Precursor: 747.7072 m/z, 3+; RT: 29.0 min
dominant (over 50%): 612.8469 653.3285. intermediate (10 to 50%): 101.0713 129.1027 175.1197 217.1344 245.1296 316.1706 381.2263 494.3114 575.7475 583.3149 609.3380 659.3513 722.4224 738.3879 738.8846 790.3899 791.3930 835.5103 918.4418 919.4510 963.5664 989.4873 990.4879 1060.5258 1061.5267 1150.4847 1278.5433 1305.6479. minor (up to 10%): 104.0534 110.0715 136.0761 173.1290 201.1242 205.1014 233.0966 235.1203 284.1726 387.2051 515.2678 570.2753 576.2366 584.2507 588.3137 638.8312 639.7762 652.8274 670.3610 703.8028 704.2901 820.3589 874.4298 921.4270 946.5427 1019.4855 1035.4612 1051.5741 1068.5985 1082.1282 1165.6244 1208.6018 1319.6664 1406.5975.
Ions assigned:
284.1726  y2+ +HK
381.2263  y3+ +P
494.3114  y4+ +L
609.3380  y5+ +D
722.4224  y6+ +L
835.5103  y7+ +I
963.5664  y8+ +Q
233.0966  b2+ +MT
570.2753  b5+ +TVH
921.4270  b8+ +SYT
1035.4612  b9+ +N
1150.4847  b10+ +D
575.7475  b10++
1278.5433  b11+ +Q
639.7762  b11++
1406.5975  b12+ +Q
703.8028  b12++
129.1027  y1-H2O+
946.5427  y8-NH3+
205.1014  a2+
101.0713  imm(Q)
104.0534  imm(M)
110.0715  imm(H)
136.0761  imm(Y)
Top candidate: MTTVHSYTNDQQILDLPHK 0.99
Mods: none
Formula: C97H153N27O32S
Mass error: +4.5 ppm
Backbone bonds with an ion: 12 of 18
Peptide ends: one end was not made by the enzyme
Order taken from the database: M1-T2, T3-H5, S6-T8, H18-K19

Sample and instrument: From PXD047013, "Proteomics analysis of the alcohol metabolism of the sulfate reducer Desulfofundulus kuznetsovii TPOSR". Organism: Desulfofundulus sp. TPOSR. Peptides were generated by digestion with trypsin. Instrument = Orbitrap Exploris 480; fragmentation = HCD.